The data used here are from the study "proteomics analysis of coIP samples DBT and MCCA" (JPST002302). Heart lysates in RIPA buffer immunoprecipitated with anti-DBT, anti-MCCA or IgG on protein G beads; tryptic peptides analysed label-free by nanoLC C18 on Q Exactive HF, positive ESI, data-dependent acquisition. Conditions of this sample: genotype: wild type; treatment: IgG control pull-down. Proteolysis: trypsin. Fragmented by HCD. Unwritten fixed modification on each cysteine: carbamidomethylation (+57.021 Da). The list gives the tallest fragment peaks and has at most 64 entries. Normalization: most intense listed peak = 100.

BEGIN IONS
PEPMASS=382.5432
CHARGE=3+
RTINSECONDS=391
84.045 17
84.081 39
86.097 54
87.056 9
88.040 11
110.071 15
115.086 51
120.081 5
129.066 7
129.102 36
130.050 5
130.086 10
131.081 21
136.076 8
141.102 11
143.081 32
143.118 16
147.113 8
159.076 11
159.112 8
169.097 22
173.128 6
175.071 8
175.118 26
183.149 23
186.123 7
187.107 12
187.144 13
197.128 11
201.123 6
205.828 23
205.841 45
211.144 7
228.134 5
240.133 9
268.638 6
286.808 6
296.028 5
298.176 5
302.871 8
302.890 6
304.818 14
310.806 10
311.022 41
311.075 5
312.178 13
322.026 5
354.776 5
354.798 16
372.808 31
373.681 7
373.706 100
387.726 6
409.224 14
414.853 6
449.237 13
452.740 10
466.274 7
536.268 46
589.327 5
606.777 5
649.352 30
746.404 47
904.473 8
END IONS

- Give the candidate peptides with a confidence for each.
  {"AAVSAPLSHHR": "99%"}

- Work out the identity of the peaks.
  86.097: imm. L/I
110.071: imm. H
115.086: a2
131.081: internal-SA-CO
141.102: internal-AP-CO
143.081: b2
159.076: internal-SA
159.112: internal-VS-CO
169.097: internal-AP
173.128: internal-LS-CO
175.118: y1
183.149: internal-PL-CO
187.107: internal-VS
201.123: internal-LS
211.144: internal-PL
268.638: y4 2+
298.176: internal-PLS
312.178: y2
373.706: y6 2+
409.224: y7 2+
449.237: y3
452.740: y8 2+
536.268: y4
649.352: y5
746.404: y6
904.473: y8

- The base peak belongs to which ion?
  m/z 373.706 is due to y6 2+, that is, the last 6 residues (PLSHHR), charge 2+.

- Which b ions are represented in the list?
  b2.

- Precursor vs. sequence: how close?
  Error -2.1 ppm vs. calculated m/z 382.5440.